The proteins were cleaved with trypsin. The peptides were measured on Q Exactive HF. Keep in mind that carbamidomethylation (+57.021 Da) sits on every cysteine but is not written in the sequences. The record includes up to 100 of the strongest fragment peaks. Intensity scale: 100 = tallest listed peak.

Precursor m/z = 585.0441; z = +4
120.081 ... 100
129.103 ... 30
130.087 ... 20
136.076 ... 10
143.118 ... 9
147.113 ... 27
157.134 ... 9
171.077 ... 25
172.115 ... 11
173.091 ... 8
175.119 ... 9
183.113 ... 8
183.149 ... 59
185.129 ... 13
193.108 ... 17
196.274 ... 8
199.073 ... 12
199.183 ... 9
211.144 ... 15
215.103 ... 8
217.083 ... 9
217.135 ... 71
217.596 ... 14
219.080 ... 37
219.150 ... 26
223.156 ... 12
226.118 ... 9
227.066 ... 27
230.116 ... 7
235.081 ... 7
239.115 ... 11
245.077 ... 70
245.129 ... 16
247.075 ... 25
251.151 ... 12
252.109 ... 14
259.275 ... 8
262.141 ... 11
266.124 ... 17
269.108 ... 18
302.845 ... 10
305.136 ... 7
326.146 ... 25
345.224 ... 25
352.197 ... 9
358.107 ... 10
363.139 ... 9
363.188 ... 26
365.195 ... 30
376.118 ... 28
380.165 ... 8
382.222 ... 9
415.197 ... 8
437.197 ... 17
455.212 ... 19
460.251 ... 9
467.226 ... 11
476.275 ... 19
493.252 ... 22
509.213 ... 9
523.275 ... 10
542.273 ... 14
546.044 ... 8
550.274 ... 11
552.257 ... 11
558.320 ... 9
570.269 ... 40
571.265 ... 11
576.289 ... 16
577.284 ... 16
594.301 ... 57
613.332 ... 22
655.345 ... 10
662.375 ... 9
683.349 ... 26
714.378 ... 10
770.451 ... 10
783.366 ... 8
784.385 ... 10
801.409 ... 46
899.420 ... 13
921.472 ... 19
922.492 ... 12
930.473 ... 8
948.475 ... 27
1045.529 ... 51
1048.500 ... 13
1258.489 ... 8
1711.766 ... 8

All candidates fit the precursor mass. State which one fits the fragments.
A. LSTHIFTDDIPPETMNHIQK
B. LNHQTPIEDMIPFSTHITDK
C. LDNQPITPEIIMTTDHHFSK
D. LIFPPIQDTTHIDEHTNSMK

Candidate B, LNHQTPIEDMIPFSTHITDK. Matched ions (b and y): 2 for A, 14 for B, 2 for C and 1 for D.

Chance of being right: 99%
Peaks accounted for:
120.081,immonium F
594.301,b5
1045.529,y9
801.409,y7
570.269,int PFSTH
365.195,b3
129.103,y1-H2O
376.118,int EDM
147.113,y1
948.475,y8
363.188,y3
683.349,int PFSTHI
326.146,int STH
493.252,b4
613.332,y5
130.087,y1-NH3
455.212,int PIED
476.275,y4
576.289,b5-H2O
577.284,b5-NH3
1048.500,b9
467.226,int HITD
262.141,y2
784.385,y7-NH3
358.107,int EDM-H2O
714.378,y6
523.275,y9²⁺
352.197,int THI
930.473,y8-H2O
173.091,y3-H2O²⁺